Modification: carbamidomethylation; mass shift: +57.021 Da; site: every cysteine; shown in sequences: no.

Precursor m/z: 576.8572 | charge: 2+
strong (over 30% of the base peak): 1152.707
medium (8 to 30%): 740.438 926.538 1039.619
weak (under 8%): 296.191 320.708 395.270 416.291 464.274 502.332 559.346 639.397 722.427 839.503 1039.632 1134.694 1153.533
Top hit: LLSVTHK[hydroxyisobutyryl]LR
Match confidence: 0.85
Elemental formula: C52H93N15O14
Theoretical neutral mass: 1151.7026 Da
Precursor error: -2.4 ppm
Intensity explained: 86%
Neutral mass: 1151.700 Da
Peaks accounted for:
y3	502.33
y4	639.40
y5	740.44
y6	839.50
y7	926.54
y8	1039.63
y5-H2O	722.43
b3-H2O	296.19
b4-H2O	395.27
p	1152.71

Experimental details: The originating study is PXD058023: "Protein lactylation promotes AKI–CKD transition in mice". The sample comes from Mus musculus. The sample: material: kidney. Cleavage enzyme: trypsin. The peptides were measured on timsTOF Pro. Multiply charged fragments may be listed at their singly charged m/z, since the data were charge-deconvoluted.